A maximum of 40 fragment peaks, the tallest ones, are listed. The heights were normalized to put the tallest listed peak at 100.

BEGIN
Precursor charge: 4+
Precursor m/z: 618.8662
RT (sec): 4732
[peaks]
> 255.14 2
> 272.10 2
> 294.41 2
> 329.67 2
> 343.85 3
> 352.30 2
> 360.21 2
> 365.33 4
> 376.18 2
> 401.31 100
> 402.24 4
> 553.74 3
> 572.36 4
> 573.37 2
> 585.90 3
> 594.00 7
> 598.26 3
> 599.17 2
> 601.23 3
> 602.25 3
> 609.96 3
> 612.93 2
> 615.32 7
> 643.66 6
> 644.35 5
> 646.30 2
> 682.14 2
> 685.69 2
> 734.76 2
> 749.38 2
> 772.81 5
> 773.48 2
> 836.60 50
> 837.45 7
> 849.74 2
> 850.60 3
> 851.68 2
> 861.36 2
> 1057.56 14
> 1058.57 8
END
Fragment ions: 255.14 = y2-NH3, 272.10 = y2, 343.85 = b2^2, 401.31 = b3^2 or y3-H2O, 594.00 = y8^2, 598.26 = y5-NH3, 615.32 = y5, 773.48 = a3, 836.60 = y13^2
Assignment: [TMT6plex]-K[TMT6plex]VDPVSSDK[TMT6plex]VDPVFPR
Estimated confidence: very high
Error: +0.0 ppm
Intensity explained: 63%
Bond coverage: 5 of 15
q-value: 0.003
Source protein: G protein-regulated inducer of neurite outgrowth 1 (GPRIN1, Q7Z2K8)
Location: 240-255
Protein's organism: Homo sapiens

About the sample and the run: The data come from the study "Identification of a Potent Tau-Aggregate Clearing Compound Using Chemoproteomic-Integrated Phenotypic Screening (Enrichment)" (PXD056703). Species sampled: Homo sapiens. Sample conditions: strain: SH-SY5Y; material: cell lysate; extract: streptavidin enrichment of probe-labelled proteins. Proteins were cut into peptides with trypsin. Tandem mass spectra were obtained on Orbitrap Fusion Lumos by means of CID fragmentation. Expect fragment mass errors of up to 0.5 m/z.